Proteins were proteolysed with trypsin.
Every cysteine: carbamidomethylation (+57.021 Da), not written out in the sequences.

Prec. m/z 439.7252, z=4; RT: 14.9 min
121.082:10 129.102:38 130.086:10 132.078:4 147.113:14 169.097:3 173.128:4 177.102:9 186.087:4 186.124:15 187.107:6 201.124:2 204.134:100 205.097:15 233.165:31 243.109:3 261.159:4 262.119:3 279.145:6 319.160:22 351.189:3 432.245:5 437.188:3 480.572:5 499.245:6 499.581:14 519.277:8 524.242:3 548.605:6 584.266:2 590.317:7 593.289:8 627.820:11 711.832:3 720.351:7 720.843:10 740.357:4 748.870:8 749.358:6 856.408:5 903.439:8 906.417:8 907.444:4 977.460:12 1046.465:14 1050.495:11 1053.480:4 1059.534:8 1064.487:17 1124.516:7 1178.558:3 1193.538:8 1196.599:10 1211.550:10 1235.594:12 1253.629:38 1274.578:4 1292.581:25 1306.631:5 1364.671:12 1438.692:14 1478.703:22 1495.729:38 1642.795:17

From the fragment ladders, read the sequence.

The uncharged mass of the precursor at m/z 439.7252 (4+) is 1754.872 Da.

y ladder, read from the C-terminal end, beginning with water plus a proton (19.018):
y1 147.113: +128.095 = K
y2 204.134: +57.021 = G
y3 319.160: +115.026 = D
y4 432.245: +113.085 = L/I
y5 519.277: +87.032 = S
y6 590.317: +71.040 = A
y? 903.439: +313.122 = an unresolved gap
y? 1059.534: +156.095 = R
y? 1196.599: +137.065 = H
y? 1253.629: +57.030 = G
y? 1438.692: +185.063 = a gap that may be A + N, or G + Q (this step gives no order)
y? 1495.729: +57.037 = G
y? 1642.795: +147.066 = F
From the final y ion to the full peptide (MH+): 113.08 = L/I

What the steps support is LFG[185.063 Da]GHR[313.122 Da]ASLDGK; they leave the rest open. Each L may be isoleucine.

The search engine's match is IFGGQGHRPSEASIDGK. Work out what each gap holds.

GQ weighs 185.080, for the gap of 185.063.
PSE weighs 313.127, for the gap of 313.122.
Calculated mass 1754.870 Da; observed 1754.872 Da.

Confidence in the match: 0.99
Fragment matches: 129.102 = y1-H2O; 130.086 = y1-NH3; 147.113 = y1; 173.128 = internal-SI-CO; 177.102 = internal-FG-CO; 186.087 = internal-GQ; 186.124 = y2-H2O; 187.107 = y2-NH3; 201.124 = internal-SI; 204.134 = y2; 205.097 = internal-FG; 233.165 = a2; 243.109 = internal-GGQ; 261.159 = b2; 262.119 = internal-FGG; 319.160 = y3; 351.189 = internal-GHR; 432.245 = y4; 499.245 = y15+++; 519.277 = y5; 590.317 = y6; 903.439 = y9; 1059.534 = y10; 1196.599 = y11; 1253.629 = y12; 1306.631 = b13-H2O; 1438.692 = y14; 1478.703 = y15-NH3; 1495.729 = y15; 1642.795 = y16